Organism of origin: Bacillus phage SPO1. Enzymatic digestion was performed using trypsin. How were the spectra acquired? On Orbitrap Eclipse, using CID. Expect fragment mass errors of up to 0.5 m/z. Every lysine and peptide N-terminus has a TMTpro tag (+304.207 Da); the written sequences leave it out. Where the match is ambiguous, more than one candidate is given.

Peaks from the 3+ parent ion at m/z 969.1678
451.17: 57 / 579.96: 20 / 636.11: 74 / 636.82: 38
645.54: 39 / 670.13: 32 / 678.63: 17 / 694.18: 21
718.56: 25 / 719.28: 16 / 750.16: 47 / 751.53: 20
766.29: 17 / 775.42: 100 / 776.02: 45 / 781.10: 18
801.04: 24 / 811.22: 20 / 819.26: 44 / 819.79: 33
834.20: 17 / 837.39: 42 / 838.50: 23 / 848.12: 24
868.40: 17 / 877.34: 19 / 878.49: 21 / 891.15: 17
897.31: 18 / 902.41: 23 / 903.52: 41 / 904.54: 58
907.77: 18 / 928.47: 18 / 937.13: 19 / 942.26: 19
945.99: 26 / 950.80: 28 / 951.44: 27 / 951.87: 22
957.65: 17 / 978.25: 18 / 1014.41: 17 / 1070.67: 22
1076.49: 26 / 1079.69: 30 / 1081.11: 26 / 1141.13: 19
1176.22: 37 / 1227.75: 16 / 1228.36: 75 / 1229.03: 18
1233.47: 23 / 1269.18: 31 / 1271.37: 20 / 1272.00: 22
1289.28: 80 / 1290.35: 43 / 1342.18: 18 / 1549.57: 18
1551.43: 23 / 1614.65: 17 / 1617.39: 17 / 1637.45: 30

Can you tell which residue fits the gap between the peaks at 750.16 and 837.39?
A residue mass of 87.03, that of serine (S), matches the observed gap of 87.23.

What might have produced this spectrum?
- IDIEQDGTIFISSTDESGNQK (prob. 0.99)

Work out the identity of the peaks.
b11++ = 775.42, b9+ = 1289.28, b20++ = 1228.36, y1+ = 451.17, y4+ = 750.16, b9+ isotope = 1290.35, y5+ = 837.39, b8+ = 1176.22, y9+ = 1269.18, y7+ = 1081.11, b10++ = 718.56, y5+ isotope = 838.50, b9-H2O+ = 1271.37, b11+ = 1549.57, b11-H2O++ = 766.29, y10++ = 678.63